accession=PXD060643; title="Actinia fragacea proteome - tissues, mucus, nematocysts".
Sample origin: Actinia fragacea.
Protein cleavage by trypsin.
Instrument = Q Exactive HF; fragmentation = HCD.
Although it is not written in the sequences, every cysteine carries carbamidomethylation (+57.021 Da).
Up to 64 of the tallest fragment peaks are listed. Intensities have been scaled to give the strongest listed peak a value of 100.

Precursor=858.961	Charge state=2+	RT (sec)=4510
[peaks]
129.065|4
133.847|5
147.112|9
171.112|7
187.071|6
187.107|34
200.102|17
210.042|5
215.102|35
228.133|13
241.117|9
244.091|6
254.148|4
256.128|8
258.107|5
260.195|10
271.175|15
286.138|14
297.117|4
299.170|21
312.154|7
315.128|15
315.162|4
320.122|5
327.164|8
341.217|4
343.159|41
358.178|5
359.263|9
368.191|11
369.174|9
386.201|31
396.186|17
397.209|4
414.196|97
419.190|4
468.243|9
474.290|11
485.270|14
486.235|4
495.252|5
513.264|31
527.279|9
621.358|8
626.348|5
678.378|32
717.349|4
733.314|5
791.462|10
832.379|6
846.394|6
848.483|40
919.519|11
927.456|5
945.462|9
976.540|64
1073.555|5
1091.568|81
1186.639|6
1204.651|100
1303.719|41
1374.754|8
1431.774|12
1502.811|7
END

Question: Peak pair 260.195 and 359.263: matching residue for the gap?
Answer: The gap is 99.068, which matches valine (V), residue mass 99.068.

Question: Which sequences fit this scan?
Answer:
1. DVAGAVIDGAGLGFDVLK, 99%

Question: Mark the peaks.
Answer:
| m/z | ion |
|---|---|
| 129.065 | AG internal |
| 147.112 | y1+ |
| 171.112 | VA internal |
| 187.107 | a2+ |
| 200.102 | AGA internal |
| 215.102 | b2+ |
| 228.133 | VAG internal |
| 244.091 | DGA internal |
| 260.195 | y2+ |
| 286.138 | b3+ |
| 299.170 | VAGA internal |
| 315.162 | a4+ |
| 320.122 | GFD internal |
| 341.217 | GAVI internal |
| 343.159 | b4+ |
| 359.263 | y3+ |
| 386.201 | a5+ |
| 396.186 | b5-H2O+ |
| 414.196 | b5+ |
| 419.190 | GFDV internal |
| 474.290 | y4+ |
| 485.270 | a6+ |
| 495.252 | b6-H2O+ |
| 513.264 | b6+ |
| 621.358 | y5+ |
| 626.348 | b7+ |
| 678.378 | y6+ |
| 791.462 | y7+ |
| 848.483 | y8+ |
| 919.519 | y9+ |
| 976.540 | y10+ |
| 1073.555 | y11-H2O+ |
| 1091.568 | y11+ |
| 1186.639 | y12-H2O+ |
| 1204.651 | y12+ |
| 1303.719 | y13+ |
| 1374.754 | y14+ |
| 1431.774 | y15+ |
| 1502.811 | y16+ |

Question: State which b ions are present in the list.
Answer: b2, b3, b4, b5, b6 and b7.

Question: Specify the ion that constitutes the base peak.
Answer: m/z 1204.651 represents y12+, namely the last 12 residues (IDGAGLGFDVLK), charge 1+.

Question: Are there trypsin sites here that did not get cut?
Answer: It has none.

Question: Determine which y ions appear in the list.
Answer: y1, y2, y3, y4, y5, y6, y7, y8, y9, y10, y11, y12, y13, y14, y15 and y16.